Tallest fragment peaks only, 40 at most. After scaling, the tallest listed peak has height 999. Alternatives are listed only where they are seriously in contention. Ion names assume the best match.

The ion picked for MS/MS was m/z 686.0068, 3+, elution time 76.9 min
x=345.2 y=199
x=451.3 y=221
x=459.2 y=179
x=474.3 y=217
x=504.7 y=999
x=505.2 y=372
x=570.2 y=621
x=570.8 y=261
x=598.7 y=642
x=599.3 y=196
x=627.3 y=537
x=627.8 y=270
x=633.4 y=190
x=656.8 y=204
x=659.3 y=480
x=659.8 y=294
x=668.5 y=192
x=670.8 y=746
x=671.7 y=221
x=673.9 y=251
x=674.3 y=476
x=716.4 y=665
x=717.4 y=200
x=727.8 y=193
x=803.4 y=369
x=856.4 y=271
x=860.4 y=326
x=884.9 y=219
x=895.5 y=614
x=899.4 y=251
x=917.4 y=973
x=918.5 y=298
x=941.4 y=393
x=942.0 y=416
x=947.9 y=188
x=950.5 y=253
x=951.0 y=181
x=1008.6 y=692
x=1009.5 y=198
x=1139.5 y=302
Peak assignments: 345.2 y3; 459.2 y10^2; 474.3 y4; 598.7 b8^2; 627.3 b9^2; 633.4 b3; 659.3 y6; 670.8 b10^2; 716.4 y7; 717.4 y7+i; 727.8 b12^2; 803.4 y8; 856.4 b14^2; 860.4 y9; 884.9 b15^2; 895.5 b5; 899.4 y10-18; 917.4 y10; 918.5 y10+i; 941.4 b16^2; 1008.6 b6; 1009.5 b6+i; 1139.5 b7
Suggested sequence: [+304.2071]-NVDFDLMGGSGGQEGIR (0.99)
Mods: a TMTpro tag on the N-terminus | Chemical formula: C80[13C]7H139N23[15N]2O30S | Theoretical neutral mass: 2055.0016 Da | Explained intensity: 62% | Bonds covered: 13 of 16 | Observed mass: 2054.999 Da | Peptide ends: one end was not made by the enzyme

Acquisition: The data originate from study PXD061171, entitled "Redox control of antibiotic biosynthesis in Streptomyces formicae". Sample origin: Streptomyces formicae. The sample: material: whole-cell biomass; medium: SFM agar; time: 5 days growth. Protease: trypsin. Peptides were fragmented with CID and the spectra were recorded on Orbitrap Eclipse. Fragment masses are of low resolution, good to about 0.5 m/z.